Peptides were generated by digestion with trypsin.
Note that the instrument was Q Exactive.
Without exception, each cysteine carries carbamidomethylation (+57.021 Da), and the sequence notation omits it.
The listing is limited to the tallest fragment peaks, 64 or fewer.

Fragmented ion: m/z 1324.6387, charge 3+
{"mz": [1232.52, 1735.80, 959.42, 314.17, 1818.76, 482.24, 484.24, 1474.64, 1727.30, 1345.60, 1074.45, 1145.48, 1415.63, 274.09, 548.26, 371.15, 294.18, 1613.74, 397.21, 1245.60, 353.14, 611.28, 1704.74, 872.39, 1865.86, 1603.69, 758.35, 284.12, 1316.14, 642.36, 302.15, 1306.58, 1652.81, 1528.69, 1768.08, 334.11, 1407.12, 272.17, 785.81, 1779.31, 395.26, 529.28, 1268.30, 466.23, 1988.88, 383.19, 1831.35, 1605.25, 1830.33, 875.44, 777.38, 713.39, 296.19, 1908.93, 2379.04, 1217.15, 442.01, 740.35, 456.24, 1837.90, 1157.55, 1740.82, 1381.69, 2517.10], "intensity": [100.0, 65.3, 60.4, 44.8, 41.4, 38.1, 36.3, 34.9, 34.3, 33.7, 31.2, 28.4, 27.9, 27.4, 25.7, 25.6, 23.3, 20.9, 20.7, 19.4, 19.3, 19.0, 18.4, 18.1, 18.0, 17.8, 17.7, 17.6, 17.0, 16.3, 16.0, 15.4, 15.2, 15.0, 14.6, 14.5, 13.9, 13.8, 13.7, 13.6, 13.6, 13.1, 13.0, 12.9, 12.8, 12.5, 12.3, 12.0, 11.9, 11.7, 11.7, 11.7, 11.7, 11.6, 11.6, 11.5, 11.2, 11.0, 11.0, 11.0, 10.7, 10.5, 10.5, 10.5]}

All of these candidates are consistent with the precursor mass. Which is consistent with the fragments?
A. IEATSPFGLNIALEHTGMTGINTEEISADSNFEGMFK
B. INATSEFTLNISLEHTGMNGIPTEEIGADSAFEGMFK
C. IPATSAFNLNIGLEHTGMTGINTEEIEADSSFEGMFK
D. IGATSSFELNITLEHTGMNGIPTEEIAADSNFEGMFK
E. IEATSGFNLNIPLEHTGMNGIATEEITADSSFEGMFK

It is A, IEATSPFGLNIALEHTGMTGINTEEISADSNFEGMFK. Matched fragment ions of the b and y series: 21 for A, 5 for B, 5 for C, 9 for D and 7 for E.

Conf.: 0.90
Explained peaks:
| m/z | ion |
|---|---|
| 1232.52 | y11 |
| 1735.80 | y32(2+) |
| 959.42 | y8 |
| 314.17 | b3 |
| 1818.76 | y16 |
| 482.24 | y4 |
| 484.24 | b5-18 |
| 1474.64 | y13 |
| 1727.30 | y32-17(2+) |
| 1345.60 | y12 |
| 1074.45 | y9 |
| 1145.48 | y10 |
| 294.18 | y2 |
| 1613.74 | y30(2+) |
| 397.21 | b4-18 |
| 611.28 | y5 |
| 1704.74 | y15 |
| 872.39 | y7 |
| 1603.69 | y14 |
| 758.35 | y6 |
| 642.36 | PFGLNI internal |
| 302.15 | PFG internal |
| 1528.69 | y28(2+) |
| 1779.31 | y33(2+) |
| 529.28 | PFGLN internal |
| 1988.88 | y18 |
| 2379.04 | y22 |